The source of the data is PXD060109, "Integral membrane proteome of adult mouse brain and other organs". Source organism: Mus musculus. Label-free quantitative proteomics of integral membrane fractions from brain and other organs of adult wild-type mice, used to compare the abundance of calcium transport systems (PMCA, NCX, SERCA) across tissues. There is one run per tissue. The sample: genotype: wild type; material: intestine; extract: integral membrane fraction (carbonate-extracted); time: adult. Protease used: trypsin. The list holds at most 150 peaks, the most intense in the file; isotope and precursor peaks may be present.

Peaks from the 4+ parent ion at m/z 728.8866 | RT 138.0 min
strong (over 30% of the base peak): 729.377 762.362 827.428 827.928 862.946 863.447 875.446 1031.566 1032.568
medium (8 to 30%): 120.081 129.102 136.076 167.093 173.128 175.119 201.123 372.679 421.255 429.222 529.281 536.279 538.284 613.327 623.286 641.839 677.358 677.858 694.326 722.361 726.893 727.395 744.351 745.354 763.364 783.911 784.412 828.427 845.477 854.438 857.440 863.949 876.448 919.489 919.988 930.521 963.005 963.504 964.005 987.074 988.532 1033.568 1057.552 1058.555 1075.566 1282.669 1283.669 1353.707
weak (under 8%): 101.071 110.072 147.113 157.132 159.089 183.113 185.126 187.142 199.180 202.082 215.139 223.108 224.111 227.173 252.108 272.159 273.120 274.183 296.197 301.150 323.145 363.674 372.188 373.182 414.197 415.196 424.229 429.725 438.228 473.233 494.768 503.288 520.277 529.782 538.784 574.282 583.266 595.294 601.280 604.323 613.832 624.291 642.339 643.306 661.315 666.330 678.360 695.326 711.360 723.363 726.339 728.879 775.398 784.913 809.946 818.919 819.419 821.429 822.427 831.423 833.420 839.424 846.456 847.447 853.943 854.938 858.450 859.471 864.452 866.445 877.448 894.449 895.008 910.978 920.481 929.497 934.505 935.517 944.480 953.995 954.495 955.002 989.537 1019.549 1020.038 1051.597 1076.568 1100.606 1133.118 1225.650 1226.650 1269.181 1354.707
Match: KQDTTSTIISIASNVAGH[Carbamidomethyl]PLVWDFVR
How sure: 90%
Modified residues: carbamidomethylation on H18; Molecular formula: C130H206N36O40; Calculated monoisotopic mass: 2911.5192 Da; Share of listed intensity explained: 76%; Bonds covered: 21 of 25; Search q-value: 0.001; Observed mass: 2911.517 Da
Identified fragments: y8+ 1031.566 | y15++ 862.946 | b8+ 875.446 | y14++ 827.428 | y8+ isotope 1032.568 | y15++ isotope 863.447 | y14++ isotope 827.928 | b7+ 762.362 | y11++ 677.358 | b10-H2O+ 1057.552 | y17++ 963.005 | y17++ isotope 963.504 | b7-H2O+ 744.351 | y3+ 421.255 | int(IS-CO) 173.128 | b8+ isotope 876.448 | int(IS) 201.123 | y15++ 2nd isotope 863.949 | y11++ isotope 677.858 | b2-H2O++ 120.081 | y13++ 783.911 | y10+ 1282.669 | b10-H2O++ 529.281 | y1+ 175.119 | y5+ 722.361 | y11+ 1353.707 | y13++ isotope 784.412 | b10+ 1075.566 | y9++ 613.327 | y14++ 2nd isotope 828.427 | y16++ isotope 919.988 | y12++ 726.893 | b7+ isotope 763.364 | b10-H2O+ isotope 1058.555 | y16++ 919.489 | y10++ 641.839 | b8-H2O++ 429.222 | b9+ 988.532 | b8-H2O+ 857.440 | y8+ 2nd isotope 1033.568 | y17++ 2nd isotope 964.005 | y12++ isotope 727.395 | b10++ 538.284 | y10+ isotope 1283.669 | b7-H2O++ 372.679 | y15-NH3++ 854.438 | y4+ 536.279 | b7-H2O+ isotope 745.354 | b8-H2O+ isotope 858.450 | int(GH[Carbamidomethyl]) 252.108 | y11+ isotope 1354.707 | y9+ 1225.650 | int(IS-H2O) 183.113 | b10+ isotope 1076.568 | y6+ 821.429 | y10++ isotope 642.339 | b3+ 372.188 | int(AGH[Carbamidomethyl]) 323.145 | b8+ 2nd isotope 877.448 | y17-NH3++ 954.495 | b10-H2O++ isotope 529.782 | b6-H2O+ 643.306 | int(SN) 202.082 | y18++ 1019.549 | imm Q 101.071 | int(SIA) 272.159 | int(ASN) 273.120 | y15-H2O++ 853.943 | y11++ 2nd isotope 678.360 | b8++ 438.228 | b9+ isotope 989.537 | y5+ isotope 723.363 | y9-H2O++ 604.323 | b5+ 574.282 | y9+ isotope 1226.650 | y15++ 3rd isotope 864.452 | imm H 110.072 | y14-NH3++ 818.919 | b23+++ 831.423 | y9++ isotope 613.832 | b6+ 661.315 | imm W 159.089 | y6+ isotope 822.427 | int(II-CO) 199.180 | int(TI) 215.139 | b7-H2O++ isotope 373.182 | y14-NH3++ isotope 819.419 | y13++ 2nd isotope 784.913 | b8-H2O++ isotope 429.725 | int(SNV) 301.150 | b9++ 494.768 | y17-NH3++ isotope 955.002 | y15-NH3++ isotope 854.938 | a8+ 847.447 | b4+ 473.233 | b10++ isotope 538.784 | y17-H2O++ 953.995 | int(II) 227.173 | y16-NH3++ 910.978 | y13-NH3++ 775.398